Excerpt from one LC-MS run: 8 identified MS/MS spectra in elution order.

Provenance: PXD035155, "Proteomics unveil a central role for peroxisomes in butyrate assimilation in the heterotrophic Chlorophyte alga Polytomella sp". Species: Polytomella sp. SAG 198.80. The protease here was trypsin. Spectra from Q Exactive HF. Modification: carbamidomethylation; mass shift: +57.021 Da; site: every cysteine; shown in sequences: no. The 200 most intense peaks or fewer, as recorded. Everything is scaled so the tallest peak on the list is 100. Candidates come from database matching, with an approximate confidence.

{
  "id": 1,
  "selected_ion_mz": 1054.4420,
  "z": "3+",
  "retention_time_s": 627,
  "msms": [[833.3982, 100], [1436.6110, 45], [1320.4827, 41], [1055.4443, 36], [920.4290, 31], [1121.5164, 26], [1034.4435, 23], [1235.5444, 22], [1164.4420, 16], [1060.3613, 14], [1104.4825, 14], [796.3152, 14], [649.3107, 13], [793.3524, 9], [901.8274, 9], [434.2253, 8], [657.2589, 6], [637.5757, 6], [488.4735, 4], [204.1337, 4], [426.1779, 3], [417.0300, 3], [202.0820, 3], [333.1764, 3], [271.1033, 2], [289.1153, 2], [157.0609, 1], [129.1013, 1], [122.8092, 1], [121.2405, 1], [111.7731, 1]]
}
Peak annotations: 204.1337 y2 +GK, 333.1764 y3 +E, 434.2253 y4 +T, 649.3107 y6 +SQ, 833.3982 y8 +PS, 920.4290 y9 +S, 1121.5164 y11 +SN, 1235.5444 y12 +N, 1436.6110 y14 +NS, 1164.4420 b11, 129.1013 y1-H2O, 1104.4825 y11-NH3, 1034.4435 y21-NH3++, 657.2589 b6-H2O, 1320.4827 b13-H2O, 202.0820 internal SN, 271.1033 internal SNS-H2O, 289.1153 internal SNS
Candidates: {"STDFSHSNSNSSSSNSVNSNSNSPSSQTEGK": "fairly confident"}

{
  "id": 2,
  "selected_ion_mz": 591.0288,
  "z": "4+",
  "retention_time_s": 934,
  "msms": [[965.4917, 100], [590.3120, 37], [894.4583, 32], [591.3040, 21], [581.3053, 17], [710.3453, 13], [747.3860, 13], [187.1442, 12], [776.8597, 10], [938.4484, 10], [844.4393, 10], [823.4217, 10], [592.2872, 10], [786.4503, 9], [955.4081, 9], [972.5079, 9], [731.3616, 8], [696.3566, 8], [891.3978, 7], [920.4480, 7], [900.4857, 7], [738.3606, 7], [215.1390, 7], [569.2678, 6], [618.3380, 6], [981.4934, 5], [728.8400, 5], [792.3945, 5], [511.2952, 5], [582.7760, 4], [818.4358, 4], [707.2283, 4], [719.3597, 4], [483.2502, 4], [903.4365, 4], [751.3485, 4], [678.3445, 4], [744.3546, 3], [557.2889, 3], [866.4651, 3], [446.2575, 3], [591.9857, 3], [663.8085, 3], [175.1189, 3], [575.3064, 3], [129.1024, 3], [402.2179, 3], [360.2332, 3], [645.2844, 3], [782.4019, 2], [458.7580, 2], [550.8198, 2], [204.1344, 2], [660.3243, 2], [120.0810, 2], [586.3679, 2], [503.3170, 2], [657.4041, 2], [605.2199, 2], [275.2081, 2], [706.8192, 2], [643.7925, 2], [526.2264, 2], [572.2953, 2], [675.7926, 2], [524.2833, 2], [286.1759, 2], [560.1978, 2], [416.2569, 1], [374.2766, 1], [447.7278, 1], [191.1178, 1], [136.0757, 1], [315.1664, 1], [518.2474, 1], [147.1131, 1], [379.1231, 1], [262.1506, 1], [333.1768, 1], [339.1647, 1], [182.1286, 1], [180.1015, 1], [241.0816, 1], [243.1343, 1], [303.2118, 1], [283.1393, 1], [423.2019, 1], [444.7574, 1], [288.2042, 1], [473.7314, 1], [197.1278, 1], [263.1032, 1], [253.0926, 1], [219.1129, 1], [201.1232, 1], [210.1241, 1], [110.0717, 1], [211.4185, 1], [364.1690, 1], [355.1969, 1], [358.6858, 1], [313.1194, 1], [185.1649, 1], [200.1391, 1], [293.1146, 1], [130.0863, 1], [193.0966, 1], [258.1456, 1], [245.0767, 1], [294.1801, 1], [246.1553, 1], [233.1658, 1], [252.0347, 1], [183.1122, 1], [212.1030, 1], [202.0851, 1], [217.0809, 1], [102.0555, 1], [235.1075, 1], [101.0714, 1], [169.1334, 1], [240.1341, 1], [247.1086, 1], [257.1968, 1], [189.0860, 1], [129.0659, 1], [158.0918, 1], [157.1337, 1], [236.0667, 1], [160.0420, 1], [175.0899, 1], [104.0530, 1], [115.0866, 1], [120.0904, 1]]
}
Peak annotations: 175.1189 y1 +R, 262.1506 y2 +S, 524.2833 y4 +YV, 581.3053 y5 +G, 710.3453 y6 +E, 823.4217 y7 +L, 129.0659 b2 +AG, 645.2844 b7, 744.3546 b8 +V, 423.2019 b9++ +T, 675.7926 b13++, 364.1690 b8-NH3++, 101.0714 a2, 158.0918 a3, 102.0555 Imm-E, 104.0530 Imm-M, 136.0757 Imm-Y
Candidates: {"AGGEKDSVTKDDM(+15.99)TSLEGYVSR": "fairly confident"}

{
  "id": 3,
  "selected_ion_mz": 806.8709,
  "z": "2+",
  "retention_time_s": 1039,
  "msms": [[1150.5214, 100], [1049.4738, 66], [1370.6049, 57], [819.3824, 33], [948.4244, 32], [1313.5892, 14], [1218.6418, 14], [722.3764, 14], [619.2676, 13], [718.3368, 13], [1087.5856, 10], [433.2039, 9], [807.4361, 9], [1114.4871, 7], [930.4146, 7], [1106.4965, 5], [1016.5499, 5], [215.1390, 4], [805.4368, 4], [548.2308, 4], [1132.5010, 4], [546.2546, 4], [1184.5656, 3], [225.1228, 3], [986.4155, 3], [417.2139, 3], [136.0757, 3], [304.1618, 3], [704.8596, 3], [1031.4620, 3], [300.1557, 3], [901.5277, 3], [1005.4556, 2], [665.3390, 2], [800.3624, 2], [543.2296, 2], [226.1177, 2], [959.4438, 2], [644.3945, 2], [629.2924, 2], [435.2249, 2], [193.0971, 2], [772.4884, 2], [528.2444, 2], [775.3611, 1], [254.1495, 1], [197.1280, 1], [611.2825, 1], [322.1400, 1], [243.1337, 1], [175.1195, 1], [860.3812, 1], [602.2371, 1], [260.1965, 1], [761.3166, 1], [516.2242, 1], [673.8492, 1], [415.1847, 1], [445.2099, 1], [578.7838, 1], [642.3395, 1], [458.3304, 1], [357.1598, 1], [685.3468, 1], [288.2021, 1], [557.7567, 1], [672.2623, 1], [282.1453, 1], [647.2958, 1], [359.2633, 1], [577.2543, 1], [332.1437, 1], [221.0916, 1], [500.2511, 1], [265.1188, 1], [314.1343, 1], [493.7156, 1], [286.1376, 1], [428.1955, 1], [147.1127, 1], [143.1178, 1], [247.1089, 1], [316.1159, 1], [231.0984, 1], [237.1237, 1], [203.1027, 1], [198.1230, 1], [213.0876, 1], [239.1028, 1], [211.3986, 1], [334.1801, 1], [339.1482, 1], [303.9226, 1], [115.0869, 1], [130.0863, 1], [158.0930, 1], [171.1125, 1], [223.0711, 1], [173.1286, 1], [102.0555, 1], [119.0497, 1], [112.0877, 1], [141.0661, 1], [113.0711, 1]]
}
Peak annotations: 175.1195 y1 +R, 304.1618 y2 +E, 433.2039 y3 +E, 548.2308 y4 +D, 619.2676 y5 +A, 718.3368 y6 +V, 819.3824 y7 +T, 948.4244 y8 +E, 1049.4738 y9 +T, 1150.5214 y10 +T, 1313.5892 y11 +Y, 1370.6049 y12 +G, 243.1337 b2 +EL, 300.1557 b3 +G, 158.0930 y1-NH3, 602.2371 y5-NH3, 930.4146 y8-H2O, 1031.4620 y9-H2O, 1132.5010 y10-H2O, 225.1228 b2-H2O, 282.1453 b3-H2O, 445.2099 b4-H2O, 546.2546 b5-H2O, 102.0555 a1, 215.1390 a2, 143.1178 internal LG-CO, 171.1125 internal LG, 193.0971 internal GY-CO, 203.1027 internal TT, 213.0876 internal TE-H2O, 221.0916 internal GY, 231.0984 internal TE, 237.1237 internal YT-CO, 247.1089 internal YT-H2O, 265.1188 internal YT, 286.1376 internal VAD, 314.1343 internal TTE-H2O, 316.1159 internal ADE, 322.1400 internal GYT, 332.1437 internal TTE, 415.1847 internal VADE, 435.2249 internal LGYT, 112.0877 Imm-R-NH3, 136.0757 Imm-Y
Candidates: {"ELGYTTETVADEER": "confident"}

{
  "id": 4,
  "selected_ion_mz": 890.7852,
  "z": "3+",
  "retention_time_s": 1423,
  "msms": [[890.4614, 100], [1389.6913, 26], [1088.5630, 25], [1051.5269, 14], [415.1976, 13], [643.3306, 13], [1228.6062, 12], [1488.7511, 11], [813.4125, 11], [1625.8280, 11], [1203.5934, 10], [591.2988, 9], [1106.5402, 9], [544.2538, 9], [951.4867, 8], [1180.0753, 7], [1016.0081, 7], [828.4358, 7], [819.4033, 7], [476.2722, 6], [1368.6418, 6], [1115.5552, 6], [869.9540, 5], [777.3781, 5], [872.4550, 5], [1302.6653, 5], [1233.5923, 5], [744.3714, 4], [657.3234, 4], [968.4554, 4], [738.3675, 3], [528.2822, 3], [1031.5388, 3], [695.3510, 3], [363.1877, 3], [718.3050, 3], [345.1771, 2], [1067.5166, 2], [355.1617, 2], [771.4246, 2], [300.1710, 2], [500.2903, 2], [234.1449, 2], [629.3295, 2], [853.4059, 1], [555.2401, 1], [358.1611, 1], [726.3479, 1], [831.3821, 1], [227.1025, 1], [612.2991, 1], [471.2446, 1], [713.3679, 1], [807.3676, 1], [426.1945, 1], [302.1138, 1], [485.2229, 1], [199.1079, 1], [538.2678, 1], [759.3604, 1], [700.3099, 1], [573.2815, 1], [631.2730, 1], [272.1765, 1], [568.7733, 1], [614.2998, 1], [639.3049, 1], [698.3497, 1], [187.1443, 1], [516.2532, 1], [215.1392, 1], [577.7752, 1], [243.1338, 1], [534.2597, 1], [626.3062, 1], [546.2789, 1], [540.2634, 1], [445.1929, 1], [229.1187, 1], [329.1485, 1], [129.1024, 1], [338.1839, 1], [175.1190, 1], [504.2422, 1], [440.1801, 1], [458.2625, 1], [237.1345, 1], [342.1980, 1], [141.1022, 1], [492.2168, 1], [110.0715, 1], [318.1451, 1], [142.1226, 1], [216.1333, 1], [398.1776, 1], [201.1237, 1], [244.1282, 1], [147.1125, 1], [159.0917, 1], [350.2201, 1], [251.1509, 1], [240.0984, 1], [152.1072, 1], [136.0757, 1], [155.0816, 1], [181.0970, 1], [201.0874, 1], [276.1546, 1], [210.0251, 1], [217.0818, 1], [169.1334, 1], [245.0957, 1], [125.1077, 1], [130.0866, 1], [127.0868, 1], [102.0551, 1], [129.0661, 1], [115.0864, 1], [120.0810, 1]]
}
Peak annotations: 175.1190 y1 +R, 338.1839 y2 +Y, 546.2789 y4 +AH, 643.3306 y5 +P, 771.4246 y6 +K, 1031.5388 y8 +PY, 1088.5630 y9 +G, 1203.5934 y10 +D, 1302.6653 y11 +V, 1389.6913 y12 +S, 695.3510 y12++, 1488.7511 y13 +V, 1625.8280 y14 +H, 813.4125 y14++, 869.9540 y15++ +I, 951.4867 y16++ +Y, 1016.0081 y17++ +E, 1051.5269 y18++ +A, 1115.5552 y19++ +Q, 1180.0753 y20++ +E, 1228.6062 y21++ +P, 819.4033 y21+++, 215.1392 b2 +LT, 626.3062 y5-NH3, 187.1443 a2, 127.0868 internal GP-CO, 155.0816 internal GP, 181.0970 internal TP-H2O, 199.1079 internal TP, 201.0874 internal AE, 227.1025 internal PE, 237.1345 internal HV, 251.1509 internal IH, 318.1451 internal GPY, 329.1485 internal EQA, 350.2201 internal IHV, 355.1617 internal PEQ, 555.2401 internal PEQAE, 718.3050 internal PEQAEY, 102.0551 Imm-E, 110.0715 Imm-H, 136.0757 Imm-Y
Candidates: {"LTPEQAEYIHVSVDGPYKPAHYR": "confident"}

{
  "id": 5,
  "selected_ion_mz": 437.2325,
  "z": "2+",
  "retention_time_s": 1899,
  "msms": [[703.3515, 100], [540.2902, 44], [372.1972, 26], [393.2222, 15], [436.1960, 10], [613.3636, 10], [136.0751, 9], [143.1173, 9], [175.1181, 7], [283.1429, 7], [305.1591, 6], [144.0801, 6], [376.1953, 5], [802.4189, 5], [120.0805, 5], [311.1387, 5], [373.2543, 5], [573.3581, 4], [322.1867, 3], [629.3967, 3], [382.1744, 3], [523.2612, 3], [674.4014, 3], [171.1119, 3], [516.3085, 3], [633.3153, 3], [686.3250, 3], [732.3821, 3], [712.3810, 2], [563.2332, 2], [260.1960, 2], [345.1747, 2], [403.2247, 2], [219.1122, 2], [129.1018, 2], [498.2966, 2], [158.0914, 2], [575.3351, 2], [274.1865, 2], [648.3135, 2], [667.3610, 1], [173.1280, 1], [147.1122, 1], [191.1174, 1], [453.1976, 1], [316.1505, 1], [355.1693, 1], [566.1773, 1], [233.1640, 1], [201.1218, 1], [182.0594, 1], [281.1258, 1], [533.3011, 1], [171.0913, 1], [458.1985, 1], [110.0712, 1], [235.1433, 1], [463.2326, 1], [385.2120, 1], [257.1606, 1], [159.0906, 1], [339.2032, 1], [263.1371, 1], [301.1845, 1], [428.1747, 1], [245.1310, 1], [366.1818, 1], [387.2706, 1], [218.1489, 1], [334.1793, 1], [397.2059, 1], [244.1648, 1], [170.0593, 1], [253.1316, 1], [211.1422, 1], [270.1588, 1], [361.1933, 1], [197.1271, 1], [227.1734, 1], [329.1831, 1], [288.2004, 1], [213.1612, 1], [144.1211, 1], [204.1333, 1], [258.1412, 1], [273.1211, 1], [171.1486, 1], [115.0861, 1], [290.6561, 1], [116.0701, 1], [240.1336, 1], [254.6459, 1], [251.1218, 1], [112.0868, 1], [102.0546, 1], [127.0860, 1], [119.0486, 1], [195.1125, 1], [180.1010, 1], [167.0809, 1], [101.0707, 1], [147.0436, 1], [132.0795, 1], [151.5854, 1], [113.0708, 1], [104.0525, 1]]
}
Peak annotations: 175.1181 y1 +R, 322.1867 y2 +F, 393.2222 y3 +A, 540.2902 y4 +F, 703.3515 y5 +Y, 802.4189 y6 +V, 171.1119 b2 +AV, 158.0914 y1-NH3, 305.1591 y2-NH3, 376.1953 y3-NH3, 523.2612 y4-NH3, 686.3250 y5-NH3, 463.2326 b4-H2O, 143.1173 a2, 191.1174 internal FA-CO, 219.1122 internal FA, 235.1433 internal VY-CO, 263.1371 internal VY, 283.1429 internal YF-CO, 311.1387 internal YF, 366.1818 internal FAF, 382.1744 internal YFA, 112.0868 Imm-R-NH3, 120.0805 Imm-F, 136.0751 Imm-Y, 144.1211 a2 M+1
Candidates: {"AVYFAFR": "confident"}

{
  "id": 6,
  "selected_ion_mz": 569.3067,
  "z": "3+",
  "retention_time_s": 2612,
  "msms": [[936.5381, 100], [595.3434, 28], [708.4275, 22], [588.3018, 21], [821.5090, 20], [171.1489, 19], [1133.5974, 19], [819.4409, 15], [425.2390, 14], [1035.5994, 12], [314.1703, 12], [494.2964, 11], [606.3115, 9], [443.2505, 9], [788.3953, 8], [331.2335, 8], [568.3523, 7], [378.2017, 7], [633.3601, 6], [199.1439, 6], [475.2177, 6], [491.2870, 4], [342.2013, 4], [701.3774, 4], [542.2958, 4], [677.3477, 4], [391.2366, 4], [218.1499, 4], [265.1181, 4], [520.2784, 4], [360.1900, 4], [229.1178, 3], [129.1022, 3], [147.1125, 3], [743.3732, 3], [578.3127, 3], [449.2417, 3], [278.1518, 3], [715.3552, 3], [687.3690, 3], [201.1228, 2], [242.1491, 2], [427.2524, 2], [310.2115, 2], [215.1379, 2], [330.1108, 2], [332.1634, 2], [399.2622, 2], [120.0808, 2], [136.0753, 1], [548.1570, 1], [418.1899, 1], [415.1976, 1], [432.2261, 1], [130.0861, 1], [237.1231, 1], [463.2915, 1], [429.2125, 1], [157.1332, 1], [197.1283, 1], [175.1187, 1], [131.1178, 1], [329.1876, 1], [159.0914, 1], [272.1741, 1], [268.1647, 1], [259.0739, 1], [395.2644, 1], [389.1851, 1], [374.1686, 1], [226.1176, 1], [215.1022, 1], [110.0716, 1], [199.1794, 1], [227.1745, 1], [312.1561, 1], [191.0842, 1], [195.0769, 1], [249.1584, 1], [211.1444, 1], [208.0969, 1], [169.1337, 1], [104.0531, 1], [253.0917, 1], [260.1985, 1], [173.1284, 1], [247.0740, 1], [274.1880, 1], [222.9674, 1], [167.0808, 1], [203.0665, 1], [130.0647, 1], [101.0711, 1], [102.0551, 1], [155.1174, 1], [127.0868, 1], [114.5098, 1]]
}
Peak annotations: 147.1125 y1 +K, 278.1518 y2 +M, 391.2366 y3 +L, 520.2784 y4 +E, 633.3601 y5 +I, 819.4409 y6 +W, 1133.5974 y9 +ADK, 242.1491 b2 +LQ, 389.1851 b3 +M(+15.99), 129.1022 y1-H2O, 130.0861 y1-NH3, 788.3953 y13-NH3++, 101.0711 Imm-Q, 102.0551 Imm-E, 104.0531 Imm-M, 159.0914 Imm-W
Candidates: {"LQM(+15.99)AIADKWIELMK": "fairly confident"}
Probably mixed in: VVDLITYIAK, charge 2, m/z 567.84; its peaks: 199.1439 b2, 218.1499 y2, 314.1703 b3, 331.2335 y3, 427.2524 b4, 494.2964 y4, 595.3434 y5, 708.4275 y6, 821.5090 y7, 936.5381 y8, 1035.5994 y9

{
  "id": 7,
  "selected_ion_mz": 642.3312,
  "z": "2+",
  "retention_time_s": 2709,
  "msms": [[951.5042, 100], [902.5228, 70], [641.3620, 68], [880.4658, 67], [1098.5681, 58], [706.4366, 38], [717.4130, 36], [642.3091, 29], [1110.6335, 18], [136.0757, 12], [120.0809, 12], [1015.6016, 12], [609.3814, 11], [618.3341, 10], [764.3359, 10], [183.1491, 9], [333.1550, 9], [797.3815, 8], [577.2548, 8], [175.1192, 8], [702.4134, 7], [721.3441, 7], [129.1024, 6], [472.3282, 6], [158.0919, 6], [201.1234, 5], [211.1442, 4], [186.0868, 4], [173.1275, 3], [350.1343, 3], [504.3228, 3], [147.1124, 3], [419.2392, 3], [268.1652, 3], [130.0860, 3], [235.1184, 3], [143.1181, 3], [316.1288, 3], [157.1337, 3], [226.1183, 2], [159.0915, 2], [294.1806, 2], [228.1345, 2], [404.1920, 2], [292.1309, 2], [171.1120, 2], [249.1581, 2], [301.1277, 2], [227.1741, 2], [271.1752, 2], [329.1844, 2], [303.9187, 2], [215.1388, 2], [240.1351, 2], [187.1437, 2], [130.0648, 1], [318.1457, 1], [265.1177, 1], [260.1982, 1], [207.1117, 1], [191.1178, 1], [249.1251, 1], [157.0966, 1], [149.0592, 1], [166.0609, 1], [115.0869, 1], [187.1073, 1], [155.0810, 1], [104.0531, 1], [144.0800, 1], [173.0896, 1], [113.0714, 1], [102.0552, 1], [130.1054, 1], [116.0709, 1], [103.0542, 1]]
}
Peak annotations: 175.1192 y1 +R, 618.3341 y5, 717.4130 y6 +V, 880.4658 y7 +Y, 951.5042 y8 +A, 1098.5681 y9 +F, 186.0868 b2 +NA, 333.1550 b3 +F, 404.1920 b4 +A, 316.1288 b3-NH3, 158.0919 a2, 228.1345 internal VQ, 104.0531 Imm-M, 120.0809 Imm-F, 136.0757 Imm-Y
Candidates: {"NAFAYVQMLAR": "confident"}

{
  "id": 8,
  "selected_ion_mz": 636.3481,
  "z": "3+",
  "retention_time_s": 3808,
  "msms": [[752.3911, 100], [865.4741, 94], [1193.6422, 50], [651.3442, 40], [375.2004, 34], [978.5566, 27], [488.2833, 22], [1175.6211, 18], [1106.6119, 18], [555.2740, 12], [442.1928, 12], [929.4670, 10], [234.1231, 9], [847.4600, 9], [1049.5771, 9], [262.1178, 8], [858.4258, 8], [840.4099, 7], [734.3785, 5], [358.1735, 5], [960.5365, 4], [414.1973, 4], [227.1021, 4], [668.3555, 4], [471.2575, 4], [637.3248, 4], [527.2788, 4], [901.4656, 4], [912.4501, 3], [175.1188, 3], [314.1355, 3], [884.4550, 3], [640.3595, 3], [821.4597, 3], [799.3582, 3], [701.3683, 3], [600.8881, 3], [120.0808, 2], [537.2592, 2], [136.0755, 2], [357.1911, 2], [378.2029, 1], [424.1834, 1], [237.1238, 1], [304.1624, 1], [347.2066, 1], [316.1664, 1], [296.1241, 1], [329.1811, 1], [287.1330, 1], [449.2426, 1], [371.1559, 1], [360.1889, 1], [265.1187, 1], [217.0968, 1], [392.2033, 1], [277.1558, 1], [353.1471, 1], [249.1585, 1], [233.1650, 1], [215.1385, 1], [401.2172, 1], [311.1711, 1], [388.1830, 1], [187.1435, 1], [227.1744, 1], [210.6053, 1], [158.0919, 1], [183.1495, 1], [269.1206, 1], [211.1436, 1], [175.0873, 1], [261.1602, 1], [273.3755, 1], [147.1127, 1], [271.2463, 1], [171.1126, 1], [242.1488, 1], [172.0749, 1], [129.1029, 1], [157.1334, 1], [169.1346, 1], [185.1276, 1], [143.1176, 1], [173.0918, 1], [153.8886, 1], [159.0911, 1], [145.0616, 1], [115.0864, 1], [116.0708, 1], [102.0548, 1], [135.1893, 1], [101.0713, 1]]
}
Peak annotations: 175.1188 y1 +R, 304.1624 y2 +E, 651.3442 y5 +YLA, 752.3911 y6 +T, 865.4741 y7 +L, 978.5566 y8 +I, 1106.6119 y10 +GA, 1193.6422 y11 +S, 262.1178 b2 +NF, 375.2004 b3 +L, 488.2833 b4 +L, 858.4258 b8, 929.4670 b9 +A, 158.0919 y1-NH3, 287.1330 y2-NH3, 734.3785 y6-H2O, 847.4600 y7-H2O, 960.5365 y8-H2O, 1175.6211 y11-H2O, 701.3683 y13-H2O++, 357.1911 b3-H2O, 358.1735 b3-NH3, 471.2575 b4-NH3, 840.4099 b8-H2O, 912.4501 b9-NH3, 234.1231 a2, 347.2066 a3, 145.0616 internal SG, 157.1334 internal AI-CO, 183.1495 internal LP-CO, 185.1276 internal AI, 187.1435 internal LT-CO, 211.1436 internal LP, 215.1385 internal LT, 227.1021 internal PE, 227.1744 internal LL, 233.1650 internal FL-CO, 237.1238 internal TY-CO, 242.1488 internal GAI, 249.1585 internal YL-CO, 261.1602 internal FL, 265.1187 internal TY, 277.1558 internal YL, 296.1241 internal PES-H2O, 314.1355 internal PES, 329.1811 internal SGAI, 360.1889 internal LTY-H2O, 371.1559 internal PESG, 378.2029 internal LTY, 442.1928 internal PESGA, 555.2740 internal PESGAI, 102.0548 Imm-E, 120.0808 Imm-F, 136.0755 Imm-Y
Candidates: {"NFLLPESGAILTYLAER": "fairly confident"}